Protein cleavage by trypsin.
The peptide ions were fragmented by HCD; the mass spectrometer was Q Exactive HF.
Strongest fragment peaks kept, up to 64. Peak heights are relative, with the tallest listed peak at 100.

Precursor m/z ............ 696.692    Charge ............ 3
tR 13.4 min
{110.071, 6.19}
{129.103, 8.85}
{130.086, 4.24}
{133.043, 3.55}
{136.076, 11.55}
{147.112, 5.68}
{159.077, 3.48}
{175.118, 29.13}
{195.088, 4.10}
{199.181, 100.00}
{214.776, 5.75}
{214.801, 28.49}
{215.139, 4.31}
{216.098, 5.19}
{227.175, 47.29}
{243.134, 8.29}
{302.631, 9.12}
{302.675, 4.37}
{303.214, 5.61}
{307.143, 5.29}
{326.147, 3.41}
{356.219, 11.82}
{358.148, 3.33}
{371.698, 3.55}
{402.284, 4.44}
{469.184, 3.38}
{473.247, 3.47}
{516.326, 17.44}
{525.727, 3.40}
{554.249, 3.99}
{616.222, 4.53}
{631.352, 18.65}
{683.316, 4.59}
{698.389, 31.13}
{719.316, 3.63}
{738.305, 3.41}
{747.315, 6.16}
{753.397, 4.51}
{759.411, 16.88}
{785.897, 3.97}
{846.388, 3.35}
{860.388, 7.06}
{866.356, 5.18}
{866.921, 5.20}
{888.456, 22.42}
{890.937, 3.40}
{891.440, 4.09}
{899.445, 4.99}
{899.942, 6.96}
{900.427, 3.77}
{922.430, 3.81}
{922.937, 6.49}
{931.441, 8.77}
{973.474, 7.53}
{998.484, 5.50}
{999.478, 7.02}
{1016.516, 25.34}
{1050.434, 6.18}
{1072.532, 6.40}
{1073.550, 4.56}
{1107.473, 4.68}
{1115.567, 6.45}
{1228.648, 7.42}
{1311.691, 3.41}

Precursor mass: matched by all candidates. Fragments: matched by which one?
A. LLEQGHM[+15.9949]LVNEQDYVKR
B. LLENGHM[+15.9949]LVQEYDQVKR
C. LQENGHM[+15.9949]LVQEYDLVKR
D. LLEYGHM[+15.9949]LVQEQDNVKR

LLEYGHM[+15.9949]LVQEQDNVKR, candidate D.

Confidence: secure, 99%
What each peak is:
m/z 110.071: imm(H)
m/z 136.076: imm(Y)
m/z 175.118: y1
m/z 195.088: internal GH
m/z 199.181: a2
m/z 215.139: internal LE-CO
m/z 227.175: b2
m/z 243.134: internal LE
m/z 303.214: y2
m/z 356.219: b3
m/z 371.698: y6-NH3++
m/z 402.284: y3
m/z 516.326: y4
m/z 631.352: y5
m/z 759.411: y6
m/z 860.388: b7
m/z 866.921: y14++
m/z 888.456: y7
m/z 899.445: y15-CH4SO++
m/z 899.942: y15-CH4SO++ isotope
m/z 922.430: y15-H2O++
m/z 922.937: y15-NH3++
m/z 931.441: y15++
m/z 973.474: b8
m/z 998.484: y8-H2O
m/z 999.478: y8-NH3
m/z 1016.516: y8
m/z 1072.532: b9
m/z 1115.567: y9
m/z 1228.648: y10